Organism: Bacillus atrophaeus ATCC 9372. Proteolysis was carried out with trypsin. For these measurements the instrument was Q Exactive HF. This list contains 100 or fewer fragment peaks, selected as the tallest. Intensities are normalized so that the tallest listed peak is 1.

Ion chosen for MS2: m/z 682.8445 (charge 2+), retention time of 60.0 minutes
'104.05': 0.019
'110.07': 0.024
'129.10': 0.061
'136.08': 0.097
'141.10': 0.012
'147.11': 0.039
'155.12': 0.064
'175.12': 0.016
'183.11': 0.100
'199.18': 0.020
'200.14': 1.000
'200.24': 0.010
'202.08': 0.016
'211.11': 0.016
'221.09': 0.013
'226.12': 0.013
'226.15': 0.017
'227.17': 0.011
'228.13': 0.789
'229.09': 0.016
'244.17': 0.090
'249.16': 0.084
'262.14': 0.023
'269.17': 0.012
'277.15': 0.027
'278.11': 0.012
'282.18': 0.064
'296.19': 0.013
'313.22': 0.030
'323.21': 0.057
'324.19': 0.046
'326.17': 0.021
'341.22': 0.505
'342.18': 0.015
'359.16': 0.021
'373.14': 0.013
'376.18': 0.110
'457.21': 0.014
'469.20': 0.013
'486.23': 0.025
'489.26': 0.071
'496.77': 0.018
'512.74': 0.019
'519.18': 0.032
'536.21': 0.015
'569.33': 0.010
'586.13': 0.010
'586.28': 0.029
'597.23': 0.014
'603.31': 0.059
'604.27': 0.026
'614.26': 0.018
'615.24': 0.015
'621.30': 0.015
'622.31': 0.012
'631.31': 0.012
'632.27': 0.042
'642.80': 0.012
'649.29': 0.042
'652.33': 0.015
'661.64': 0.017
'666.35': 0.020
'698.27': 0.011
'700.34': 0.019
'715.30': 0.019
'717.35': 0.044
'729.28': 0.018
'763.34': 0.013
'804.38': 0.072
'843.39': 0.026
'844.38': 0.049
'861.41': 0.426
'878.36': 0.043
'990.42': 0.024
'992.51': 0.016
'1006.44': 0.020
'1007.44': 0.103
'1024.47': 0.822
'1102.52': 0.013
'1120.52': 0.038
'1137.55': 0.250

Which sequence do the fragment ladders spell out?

Precursor (2+) at m/z 682.8445: neutral mass 1363.674 Da.

In the y series, reading runs from the C-terminus and begins at water plus a proton (19.018):
y1 147.11: +128.09 = K
y2 262.14: +115.03 = D
y3 376.18: +114.04 = N
y4 489.26: +113.08 = L/I
y5 603.31: +114.05 = N
y6 717.35: +114.04 = N
y7 804.38: +87.03 = S
y8 861.41: +57.03 = G
y9 1024.47: +163.06 = Y
y10 1137.55: +113.08 = L/I
Last y ion to whole peptide (MH+): 227.13 = a gap, perhaps A + R, or L/I + N, or Q + V

b ladder (N-terminus first), start = proton (1.007):
b2 228.13: +227.12 = a gap, perhaps A + R, or L/I + N, or Q + V
b3 341.22: +113.09 = L/I

Combined: [227.12 Da]LYGSNNLNDK. These steps give only the mass of each gap. Any L could be I.

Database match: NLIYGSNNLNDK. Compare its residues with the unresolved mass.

The gap of 227.12 is NL, calculated 227.127.
Peptide mass: 1363.673 Da (calculated).

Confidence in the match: very high
Annotation:
200.14 → a2
1024.47 → y9
228.13 → b2
341.22 → b3
861.41 → y8
1137.55 → y10
376.18 → y3
1007.44 → y9-NH3
136.08 → Imm-Y
249.16 → int IY-CO
804.38 → y7
489.26 → y4
129.10 → y1-H2O
603.31 → y5
323.21 → b3-H2O
844.38 → y8-NH3
324.19 → b3-NH3
717.35 → y6
147.11 → y1
1120.52 → y10-NH3
313.22 → a3
586.28 → y5-NH3
277.15 → int IY
843.39 → y8-H2O
262.14 → y2
359.16 → y3-NH3
199.18 → int LI-CO
512.74 → y9²⁺
211.11 → b2-NH3
202.08 → int SN
229.09 → int NN
342.18 → int NNL
221.09 → int YG
631.31 → b6-NH3
227.17 → int LI